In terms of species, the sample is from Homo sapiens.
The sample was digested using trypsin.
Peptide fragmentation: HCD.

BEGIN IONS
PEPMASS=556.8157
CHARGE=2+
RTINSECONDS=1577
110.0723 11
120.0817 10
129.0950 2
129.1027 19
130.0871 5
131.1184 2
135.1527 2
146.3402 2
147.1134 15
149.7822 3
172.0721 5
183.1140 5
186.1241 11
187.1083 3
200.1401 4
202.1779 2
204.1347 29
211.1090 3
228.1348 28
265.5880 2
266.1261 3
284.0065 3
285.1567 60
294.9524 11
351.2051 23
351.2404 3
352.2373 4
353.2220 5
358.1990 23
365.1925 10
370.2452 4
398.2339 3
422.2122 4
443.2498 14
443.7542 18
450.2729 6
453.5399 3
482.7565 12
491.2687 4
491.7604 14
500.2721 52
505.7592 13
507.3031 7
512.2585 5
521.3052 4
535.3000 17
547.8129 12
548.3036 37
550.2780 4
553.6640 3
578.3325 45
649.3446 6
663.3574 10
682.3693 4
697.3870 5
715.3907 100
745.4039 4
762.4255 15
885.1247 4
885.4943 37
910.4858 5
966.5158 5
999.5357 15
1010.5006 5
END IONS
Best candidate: INGIHGAVFGK
Conf.: firm, 99%
PTMs: none; Intensity explained: 82%; Bonds covered: 10 of 10; Protein match: Protein mono-ADP-ribosyltransferase PARP11 (PARP11, Q9NR21); Location: 223-233; Protein's organism: Homo sapiens
Identified fragments:
110.0723: imm. H
120.0817: imm. F
129.1027: y1-18
130.0871: y1-17
147.1134: y1
172.0721: int(NG)
186.1241: y2-18
187.1083: y2-17
200.1401: a2
204.1347: y2
211.1090: b2-17
228.1348: b2
266.1261: int(HGA)
285.1567: b3
351.2051: y3
358.1990: y7^2
365.1925: int(GIHG)
422.2122: int(NGIH)
443.2498: y9^2
450.2729: y4
491.7604: y10-17^2
500.2721: y10^2
507.3031: a5
521.3052: y5
535.3000: b5
547.8129: prec-18^2
548.3036: prec-17^2
578.3325: y6
663.3574: b7
715.3907: y7
745.4039: b8-17
762.4255: b8
885.4943: y9
966.5158: b10
999.5357: y10